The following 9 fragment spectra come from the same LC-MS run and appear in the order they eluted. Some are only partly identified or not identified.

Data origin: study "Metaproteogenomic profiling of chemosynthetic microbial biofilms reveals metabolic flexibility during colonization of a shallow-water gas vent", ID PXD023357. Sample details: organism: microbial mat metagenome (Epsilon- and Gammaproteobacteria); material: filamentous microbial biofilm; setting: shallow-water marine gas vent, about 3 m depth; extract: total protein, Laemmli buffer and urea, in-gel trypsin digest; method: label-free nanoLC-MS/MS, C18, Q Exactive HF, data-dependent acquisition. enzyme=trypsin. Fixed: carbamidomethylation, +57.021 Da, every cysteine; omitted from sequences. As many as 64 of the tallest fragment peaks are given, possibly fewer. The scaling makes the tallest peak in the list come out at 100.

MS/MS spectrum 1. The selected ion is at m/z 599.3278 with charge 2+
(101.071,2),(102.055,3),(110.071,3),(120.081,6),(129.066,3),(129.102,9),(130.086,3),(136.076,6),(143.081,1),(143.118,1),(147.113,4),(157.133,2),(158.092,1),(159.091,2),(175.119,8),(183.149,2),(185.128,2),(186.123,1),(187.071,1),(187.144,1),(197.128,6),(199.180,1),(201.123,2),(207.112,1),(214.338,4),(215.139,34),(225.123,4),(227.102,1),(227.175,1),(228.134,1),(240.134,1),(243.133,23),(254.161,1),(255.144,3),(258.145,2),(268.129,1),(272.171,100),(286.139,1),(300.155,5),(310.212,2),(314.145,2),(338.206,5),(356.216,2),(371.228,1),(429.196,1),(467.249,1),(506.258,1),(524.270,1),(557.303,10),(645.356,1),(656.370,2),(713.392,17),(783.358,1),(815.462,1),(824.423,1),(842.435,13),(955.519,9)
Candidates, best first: unknown

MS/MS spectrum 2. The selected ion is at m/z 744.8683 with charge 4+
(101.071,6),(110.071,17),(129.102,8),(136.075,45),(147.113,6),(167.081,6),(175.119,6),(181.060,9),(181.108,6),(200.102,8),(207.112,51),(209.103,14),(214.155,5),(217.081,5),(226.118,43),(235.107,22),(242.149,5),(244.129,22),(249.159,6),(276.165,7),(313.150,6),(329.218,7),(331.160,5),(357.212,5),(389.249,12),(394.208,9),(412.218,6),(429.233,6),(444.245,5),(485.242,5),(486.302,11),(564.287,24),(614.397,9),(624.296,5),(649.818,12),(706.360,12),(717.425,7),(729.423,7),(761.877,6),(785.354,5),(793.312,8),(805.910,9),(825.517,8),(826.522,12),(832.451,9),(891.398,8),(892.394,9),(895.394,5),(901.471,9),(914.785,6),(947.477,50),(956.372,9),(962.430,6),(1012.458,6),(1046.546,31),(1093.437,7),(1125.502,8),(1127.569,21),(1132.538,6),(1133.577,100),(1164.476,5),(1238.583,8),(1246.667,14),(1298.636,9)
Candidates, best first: unknown

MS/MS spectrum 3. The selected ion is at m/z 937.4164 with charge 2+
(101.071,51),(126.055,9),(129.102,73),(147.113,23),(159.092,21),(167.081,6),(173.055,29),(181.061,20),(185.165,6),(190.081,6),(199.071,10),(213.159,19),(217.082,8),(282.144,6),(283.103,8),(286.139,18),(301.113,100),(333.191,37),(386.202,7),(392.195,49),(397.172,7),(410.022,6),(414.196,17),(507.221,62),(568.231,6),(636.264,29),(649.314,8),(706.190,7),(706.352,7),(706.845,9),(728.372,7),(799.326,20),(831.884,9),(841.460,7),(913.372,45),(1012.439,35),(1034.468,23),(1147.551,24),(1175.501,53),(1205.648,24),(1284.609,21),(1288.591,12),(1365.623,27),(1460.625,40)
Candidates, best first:
- GDQIGDIYVNYEN(deam)NMK - firm, 98%
Molecular formula: C80H120N20O30S | Calculated monoisotopic mass: 1872.8200 Da | Share of listed intensity explained: 68%
Assigned peaks: 147.113 is y1, 392.195 is y3, 507.221 is y4, 636.264 is y5, 799.326 is y6, 913.372 is y7, 1012.439 is y8, 1175.501 is y9, 1288.591 is y10, 1460.625 is y12, 173.055 is b2, 301.113 is b3, 414.196 is b4, 129.102 is y1-H2O, 283.103 is b3-H2O, 397.172 is b4-NH3, 568.231 is b6-H2O, 386.202 is a4, 286.139 is int IGD, 101.071 is imm Q

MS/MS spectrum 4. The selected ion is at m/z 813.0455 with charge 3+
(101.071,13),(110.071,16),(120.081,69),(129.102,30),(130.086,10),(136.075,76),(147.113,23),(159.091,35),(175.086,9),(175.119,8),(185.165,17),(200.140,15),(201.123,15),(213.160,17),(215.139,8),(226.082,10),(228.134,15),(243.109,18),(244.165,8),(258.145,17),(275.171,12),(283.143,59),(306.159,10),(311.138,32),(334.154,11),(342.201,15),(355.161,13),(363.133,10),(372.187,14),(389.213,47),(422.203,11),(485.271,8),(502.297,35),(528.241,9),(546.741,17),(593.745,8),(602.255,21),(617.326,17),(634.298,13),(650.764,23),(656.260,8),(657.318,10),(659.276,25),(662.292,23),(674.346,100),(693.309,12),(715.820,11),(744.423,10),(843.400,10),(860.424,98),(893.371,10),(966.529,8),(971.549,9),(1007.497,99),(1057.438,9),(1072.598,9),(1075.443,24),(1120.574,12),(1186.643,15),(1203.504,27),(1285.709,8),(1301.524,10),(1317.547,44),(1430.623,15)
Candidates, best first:
- YFVDHPDSNQNISW(diox)GDINRK - speculative, 35%
Assigned peaks: 147.113 is y1, 1007.497 is y8, 1120.574 is y9, 311.138 is b2, 662.292 is b5, 1075.443 is b9, 1203.504 is b10, 602.255 is b10^2+, 1317.547 is b11, 659.276 is b11^2+, 1430.623 is b12, 715.820 is b12^2+, 129.102 is y1-H2O, 130.086 is y1-NH3, 1057.438 is b9-H2O, 593.745 is b10-NH3^2+, 650.764 is b11-NH3^2+, 283.143 is a2, 634.298 is a5, 200.140 is int NI-CO, 201.123 is int IS, 228.134 is int NI, 243.109 is int NQ, 656.260 is int PDSNQN, 101.071 is imm Q, 110.071 is imm H, 120.081 is imm F, 136.075 is imm Y, 159.091 is imm W

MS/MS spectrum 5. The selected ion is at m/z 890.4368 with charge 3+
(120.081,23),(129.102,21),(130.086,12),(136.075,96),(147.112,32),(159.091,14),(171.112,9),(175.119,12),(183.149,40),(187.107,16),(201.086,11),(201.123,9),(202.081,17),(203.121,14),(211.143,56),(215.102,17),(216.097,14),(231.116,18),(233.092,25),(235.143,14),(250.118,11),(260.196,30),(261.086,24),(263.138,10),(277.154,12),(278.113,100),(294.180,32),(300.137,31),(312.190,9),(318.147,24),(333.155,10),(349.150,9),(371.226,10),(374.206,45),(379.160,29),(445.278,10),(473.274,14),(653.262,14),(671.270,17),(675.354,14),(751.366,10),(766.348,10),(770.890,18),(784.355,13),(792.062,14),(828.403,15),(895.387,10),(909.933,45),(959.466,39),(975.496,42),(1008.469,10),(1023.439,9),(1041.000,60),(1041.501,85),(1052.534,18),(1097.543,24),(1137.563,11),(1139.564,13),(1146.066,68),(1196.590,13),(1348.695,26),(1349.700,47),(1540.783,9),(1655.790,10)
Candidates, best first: unidentified

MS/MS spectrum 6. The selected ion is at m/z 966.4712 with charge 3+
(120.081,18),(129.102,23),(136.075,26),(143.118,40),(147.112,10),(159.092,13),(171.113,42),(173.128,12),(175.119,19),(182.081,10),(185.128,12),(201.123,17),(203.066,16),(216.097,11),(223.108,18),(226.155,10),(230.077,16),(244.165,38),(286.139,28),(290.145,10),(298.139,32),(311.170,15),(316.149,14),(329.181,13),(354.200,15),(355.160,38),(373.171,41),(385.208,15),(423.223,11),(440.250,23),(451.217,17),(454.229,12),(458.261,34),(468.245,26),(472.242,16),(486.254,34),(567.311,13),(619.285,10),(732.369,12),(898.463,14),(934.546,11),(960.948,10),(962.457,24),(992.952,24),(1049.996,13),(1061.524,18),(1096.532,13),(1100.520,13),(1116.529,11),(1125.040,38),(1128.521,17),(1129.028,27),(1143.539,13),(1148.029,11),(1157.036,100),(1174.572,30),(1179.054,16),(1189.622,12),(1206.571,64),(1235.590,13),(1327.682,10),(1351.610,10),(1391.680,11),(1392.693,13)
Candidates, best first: not identified

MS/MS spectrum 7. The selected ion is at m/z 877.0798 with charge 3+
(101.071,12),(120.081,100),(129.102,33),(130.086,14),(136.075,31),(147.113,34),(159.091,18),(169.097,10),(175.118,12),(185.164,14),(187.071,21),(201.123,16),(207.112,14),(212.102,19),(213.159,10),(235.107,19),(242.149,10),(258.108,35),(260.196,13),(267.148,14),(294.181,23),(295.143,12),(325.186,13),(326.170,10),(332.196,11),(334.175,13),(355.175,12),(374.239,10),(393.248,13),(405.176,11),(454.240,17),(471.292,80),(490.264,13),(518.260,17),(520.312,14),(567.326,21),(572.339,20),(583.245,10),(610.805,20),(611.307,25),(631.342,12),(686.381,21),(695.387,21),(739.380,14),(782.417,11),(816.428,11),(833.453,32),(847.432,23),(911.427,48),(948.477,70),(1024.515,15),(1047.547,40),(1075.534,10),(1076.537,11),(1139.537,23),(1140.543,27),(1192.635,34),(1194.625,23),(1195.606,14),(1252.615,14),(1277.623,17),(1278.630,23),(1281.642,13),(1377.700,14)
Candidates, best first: none found

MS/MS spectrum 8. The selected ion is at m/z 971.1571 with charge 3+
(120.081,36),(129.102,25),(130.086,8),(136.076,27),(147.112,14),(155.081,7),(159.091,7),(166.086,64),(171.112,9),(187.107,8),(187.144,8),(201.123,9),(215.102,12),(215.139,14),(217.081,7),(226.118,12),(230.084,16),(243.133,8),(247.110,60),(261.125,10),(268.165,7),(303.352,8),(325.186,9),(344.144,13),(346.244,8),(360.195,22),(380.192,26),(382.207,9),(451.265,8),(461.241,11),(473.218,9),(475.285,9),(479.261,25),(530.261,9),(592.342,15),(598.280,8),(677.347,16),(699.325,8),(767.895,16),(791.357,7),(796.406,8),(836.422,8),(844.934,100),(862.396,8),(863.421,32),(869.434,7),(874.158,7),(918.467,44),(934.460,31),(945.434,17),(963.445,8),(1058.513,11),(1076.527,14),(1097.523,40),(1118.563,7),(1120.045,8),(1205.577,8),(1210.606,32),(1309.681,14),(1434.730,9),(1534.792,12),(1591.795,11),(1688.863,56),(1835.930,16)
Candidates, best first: unknown

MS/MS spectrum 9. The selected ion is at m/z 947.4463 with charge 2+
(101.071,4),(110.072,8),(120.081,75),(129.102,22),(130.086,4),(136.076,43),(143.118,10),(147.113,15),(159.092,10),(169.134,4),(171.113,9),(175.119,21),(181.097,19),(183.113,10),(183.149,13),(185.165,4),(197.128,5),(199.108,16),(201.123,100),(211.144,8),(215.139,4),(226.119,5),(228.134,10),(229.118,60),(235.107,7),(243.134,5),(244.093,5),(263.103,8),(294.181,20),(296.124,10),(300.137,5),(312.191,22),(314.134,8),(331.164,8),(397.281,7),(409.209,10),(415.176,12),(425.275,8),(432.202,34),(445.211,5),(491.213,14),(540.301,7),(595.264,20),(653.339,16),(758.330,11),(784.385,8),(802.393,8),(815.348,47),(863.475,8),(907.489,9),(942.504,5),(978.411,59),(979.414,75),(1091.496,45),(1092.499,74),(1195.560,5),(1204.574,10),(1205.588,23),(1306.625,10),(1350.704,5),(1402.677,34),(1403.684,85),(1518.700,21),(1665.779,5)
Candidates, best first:
- DLFDPTIIYGYYPCR selected as M+1 - firm, 99%
Molecular formula: C89H125N19O25S | Calculated monoisotopic mass: 1891.8815 Da | Share of listed intensity explained: 79%
Assigned peaks: 175.119 is y1, 432.202 is y3, 595.264 is y4, 758.330 is y5, 815.348 is y6, 978.411 is y7, 1091.496 is y8, 1204.574 is y9, 1402.677 is y11, 229.118 is b2, 491.213 is b4, 802.393 is b7, 415.176 is y3-NH3, 784.385 is b7-H2O, 201.123 is a2, 171.113 is int PT-CO, 181.097 is int PT-H2O, 197.128 is int TI-H2O, 199.108 is int PT, 215.139 is int TI, 235.107 is int FD-CO, 263.103 is int FD, 294.181 is int PTI-H2O, 296.124 is int DPT-H2O, 312.191 is int PTI, 314.134 is int DPT, 425.275 is int PTII, 120.081 is imm F, 136.076 is imm Y, 979.414 is y7 M+1, 1092.499 is y8 M+1, 1205.588 is y9 M+1, 1403.684 is y11 M+1